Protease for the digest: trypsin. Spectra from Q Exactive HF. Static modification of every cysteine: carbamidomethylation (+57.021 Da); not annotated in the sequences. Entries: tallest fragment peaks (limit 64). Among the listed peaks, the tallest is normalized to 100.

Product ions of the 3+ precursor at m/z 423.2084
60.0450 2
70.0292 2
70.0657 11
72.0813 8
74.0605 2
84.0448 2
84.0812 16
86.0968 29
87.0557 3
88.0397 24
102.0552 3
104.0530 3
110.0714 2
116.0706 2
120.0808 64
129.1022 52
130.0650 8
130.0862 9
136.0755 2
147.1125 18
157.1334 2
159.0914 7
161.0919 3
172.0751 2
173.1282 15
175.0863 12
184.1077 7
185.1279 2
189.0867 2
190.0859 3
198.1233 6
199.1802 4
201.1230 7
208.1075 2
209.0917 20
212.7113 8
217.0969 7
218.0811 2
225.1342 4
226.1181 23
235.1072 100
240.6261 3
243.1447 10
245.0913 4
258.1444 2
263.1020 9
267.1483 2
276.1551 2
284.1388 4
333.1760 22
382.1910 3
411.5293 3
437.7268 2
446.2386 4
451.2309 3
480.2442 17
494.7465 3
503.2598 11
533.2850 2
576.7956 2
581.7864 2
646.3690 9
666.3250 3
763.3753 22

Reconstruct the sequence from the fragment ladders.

The uncharged mass of the precursor at m/z 423.2084 (3+) is 1266.603 Da.

y ions: C-terminus first, starting mass water plus a proton (19.018):
y1 147.1125: +128.0947 = K
y2 276.1551: +129.0426 = E
y3 333.1760: +57.0209 = G
y4 480.2442: +147.0682 = F
y5 666.3250: +186.0808 = W
y6 763.3753: +97.0503 = P
Delta mass, final y ion to intact peptide (MH+): 504.24 = a stretch that the mass alone does not identify

That gives {504.24}PWFGEK; these steps do not settle the rest.

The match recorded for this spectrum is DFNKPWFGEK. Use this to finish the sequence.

504.24 Da is DFNK, whose residues add up to 504.233.
The whole peptide comes to 1266.603 Da, against 1266.603 measured.

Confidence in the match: 99%
Annotation: y1 at 147.1125, y1²⁺ at 74.0605, y2 at 276.1551, y3 at 333.1760, y4 at 480.2442, y4²⁺ at 240.6261, y5 at 666.3250, y6 at 763.3753, y6²⁺ at 382.1910, y7²⁺ at 446.2386, y8²⁺ at 503.2598, y9²⁺ at 576.7956, b2 at 263.1020, y1-H2O at 129.1022, y1-NH3 at 130.0862, y2-H2O at 258.1444, y7-NH3²⁺ at 437.7268, y8-NH3²⁺ at 494.7465, b2-H2O at 245.0913, a1 at 88.0397, a2 at 235.1072, int. NK at 243.1447, int. PW at 284.1388, imm. P at 70.0657, imm. E-H2O at 84.0448, imm. K-NH3 at 84.0812, imm. N at 87.0557, imm. E at 102.0552, imm. F at 120.0808, imm. W at 159.0914